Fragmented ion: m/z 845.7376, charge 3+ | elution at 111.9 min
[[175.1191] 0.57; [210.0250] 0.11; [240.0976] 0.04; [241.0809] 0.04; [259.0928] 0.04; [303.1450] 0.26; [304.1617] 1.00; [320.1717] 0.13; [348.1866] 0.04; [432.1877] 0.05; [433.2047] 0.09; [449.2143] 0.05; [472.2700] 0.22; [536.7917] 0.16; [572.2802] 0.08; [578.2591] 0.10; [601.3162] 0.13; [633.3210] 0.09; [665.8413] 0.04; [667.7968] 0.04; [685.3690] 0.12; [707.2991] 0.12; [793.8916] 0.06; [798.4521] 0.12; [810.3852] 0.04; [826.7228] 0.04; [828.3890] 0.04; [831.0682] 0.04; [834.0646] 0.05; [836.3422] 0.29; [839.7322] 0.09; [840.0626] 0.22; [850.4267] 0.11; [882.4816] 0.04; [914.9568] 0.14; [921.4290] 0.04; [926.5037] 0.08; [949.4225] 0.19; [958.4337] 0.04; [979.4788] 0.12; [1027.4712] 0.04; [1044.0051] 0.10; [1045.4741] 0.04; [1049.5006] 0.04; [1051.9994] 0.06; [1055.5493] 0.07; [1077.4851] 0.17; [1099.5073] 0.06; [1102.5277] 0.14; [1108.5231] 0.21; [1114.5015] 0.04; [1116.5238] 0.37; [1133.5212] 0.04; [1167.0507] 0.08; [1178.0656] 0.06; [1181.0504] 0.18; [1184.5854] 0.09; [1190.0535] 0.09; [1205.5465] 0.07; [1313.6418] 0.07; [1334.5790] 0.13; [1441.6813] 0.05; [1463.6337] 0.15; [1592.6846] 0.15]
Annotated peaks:
y1: 175.12
int EE-H2O: 241.08
int EE: 259.09
b2-NH3: 303.15
y2: 304.16
b2: 320.17
b3-NH3: 432.19
y3: 433.20
b3: 449.21
y7++: 472.27
y8++: 536.79
y4-NH3: 572.28
b4: 578.26
y9++: 601.32
y10++: 665.84
b10++: 667.80
y5-NH3: 685.37
b5: 707.30
y12++: 793.89
y6-NH3: 798.45
b6: 836.34
prec-H2O+++: 839.73
prec-NH3+++: 840.06
y13++: 850.43
y14++: 914.96
a7: 921.43
y7-NH3: 926.50
b7: 949.42
y15++: 979.48
y16++: 1044.01
b16++: 1052.00
y8-NH3: 1055.55
b8: 1077.49
y17-H2O++: 1099.51
y17++: 1108.52
b17++: 1116.52
y18-NH3++: 1178.07
b18++: 1181.05
y9-NH3: 1184.59
b9: 1205.55
y10-NH3: 1313.64
b10: 1334.58
y11-NH3: 1441.68
b11: 1463.63
b12: 1592.68
Candidate: YREEEELQQEEEQLLREER - 99%
Modifications: none; Chemical formula: C105H167N31O42; Calculated mass: 2534.1885 Da; Backbone bonds with an ion: 14 of 18; Organism: Homo sapiens; Residues whose order the peaks leave open: Y1-R2, Q13-R16

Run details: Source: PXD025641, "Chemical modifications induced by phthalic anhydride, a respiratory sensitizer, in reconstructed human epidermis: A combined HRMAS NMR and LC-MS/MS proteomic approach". organism=Homo sapiens. Experimental condition: material: reconstructed human epidermis; treatment: phthalic anhydride (13C). The proteins had been digested by trypsin. Instrument used: Q Exactive HF.